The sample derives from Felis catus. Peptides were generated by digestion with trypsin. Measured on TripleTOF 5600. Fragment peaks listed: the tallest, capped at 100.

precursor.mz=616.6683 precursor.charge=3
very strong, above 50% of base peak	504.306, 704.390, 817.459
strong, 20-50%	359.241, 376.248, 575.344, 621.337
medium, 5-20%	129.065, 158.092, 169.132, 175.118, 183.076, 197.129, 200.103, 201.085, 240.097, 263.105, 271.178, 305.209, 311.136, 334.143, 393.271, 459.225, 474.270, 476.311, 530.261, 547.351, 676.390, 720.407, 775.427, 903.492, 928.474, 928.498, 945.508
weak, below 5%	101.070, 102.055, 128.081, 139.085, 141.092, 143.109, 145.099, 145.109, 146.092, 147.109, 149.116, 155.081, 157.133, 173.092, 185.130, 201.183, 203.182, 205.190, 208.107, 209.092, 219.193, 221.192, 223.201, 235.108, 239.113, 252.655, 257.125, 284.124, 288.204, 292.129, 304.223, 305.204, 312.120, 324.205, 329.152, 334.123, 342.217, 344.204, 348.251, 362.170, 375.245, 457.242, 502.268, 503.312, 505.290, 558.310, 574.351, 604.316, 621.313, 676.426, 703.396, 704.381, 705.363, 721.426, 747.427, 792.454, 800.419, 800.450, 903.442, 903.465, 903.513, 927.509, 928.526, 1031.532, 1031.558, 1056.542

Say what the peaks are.
y(7) 817.459
b(4) 704.390
b(2) 504.306
b(1) 376.248
b(3) 575.344
y(3) 359.241
y(5) 621.337
y(1) 175.118
b(5) 775.427
int(PV-CO) 169.132
y(6) 720.407
int(QA) 200.103
int(PVFD) 459.225
y(8) 945.508
int(AE) 201.085
int(PV) 197.129
a(3) 547.351
a(4) 676.390
a(2) 476.311
y(4) 474.270
y(8)-NH3 928.498
int(FDA) 334.143
int(AE-H2O) 183.076
int(FD) 263.105
int(PVFDA) 530.261
y(1)-NH3 158.092
b(6) 903.492
y(2)-NH3 271.178
imm. Q 101.070
int(VFD) 362.170
y(4)-NH3 457.242
int(AL-CO) 157.133
y(2) 288.204
imm. E 102.055
a(1) 348.251
int(AE-CO) 173.092
a(5) 747.427
y(5)-NH3 604.316
y(3)-NH3 342.217
int(QQ) 257.125
y(9)-NH3 1056.542
y(7)-NH3 800.419
int(AL) 185.130
y(8)-H2O 927.509
b(3)-NH3 558.310
b(7) 1031.532
int(FD-CO) 235.108

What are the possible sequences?
[+304.2054]-AQAEAQQPVFDALR [secure]

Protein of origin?
Plectin (PYGM, A0ABI7VTX6), residues 1523 to 1536.

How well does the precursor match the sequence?
m/z (calc) = 616.6687; error = -0.7 ppm.

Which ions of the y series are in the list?
y1, y2, y3, y4, y5, y6, y7 and y8.

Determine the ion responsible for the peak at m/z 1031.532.
mz=1031.532; ion=b(7); description=the first 7 residues (AQAEAQQ), charge 1+